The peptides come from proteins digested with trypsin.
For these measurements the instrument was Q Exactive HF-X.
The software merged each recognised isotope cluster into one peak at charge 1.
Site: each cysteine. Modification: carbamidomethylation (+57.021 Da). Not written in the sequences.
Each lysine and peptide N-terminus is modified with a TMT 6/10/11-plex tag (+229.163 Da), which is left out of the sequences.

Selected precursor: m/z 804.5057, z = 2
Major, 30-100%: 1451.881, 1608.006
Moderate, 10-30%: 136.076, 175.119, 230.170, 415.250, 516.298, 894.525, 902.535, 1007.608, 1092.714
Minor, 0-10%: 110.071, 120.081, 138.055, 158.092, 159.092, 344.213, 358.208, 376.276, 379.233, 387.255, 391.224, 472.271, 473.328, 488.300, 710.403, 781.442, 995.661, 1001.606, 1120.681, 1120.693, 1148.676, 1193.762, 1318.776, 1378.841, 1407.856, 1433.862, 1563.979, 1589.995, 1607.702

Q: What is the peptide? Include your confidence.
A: GGATPPALLLLLSR
Confidence: secure

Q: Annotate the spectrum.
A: 175.119 -> y1 | 995.661 -> y9 | 1092.714 -> y10 | 1193.762 -> y11 | 344.213 -> b2 | 415.250 -> b3 | 516.298 -> b4 | 710.403 -> b6 | 781.442 -> b7 | 894.525 -> b8 | 1007.608 -> b9 | 1120.693 -> b10 | 158.092 -> y1-NH3 | 358.208 -> y3-NH3 | 387.255 -> a3 | 488.300 -> a4 | 1608.006 -> precursor | 379.233 -> internal PPAL | 230.170 -> tag ion

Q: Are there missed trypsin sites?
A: No, none.

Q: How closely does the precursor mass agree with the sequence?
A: The expected m/z is 804.5059, making the error -0.3 ppm.

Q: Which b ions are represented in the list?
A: b2, b3, b4, b6, b7, b8, b9 and b10.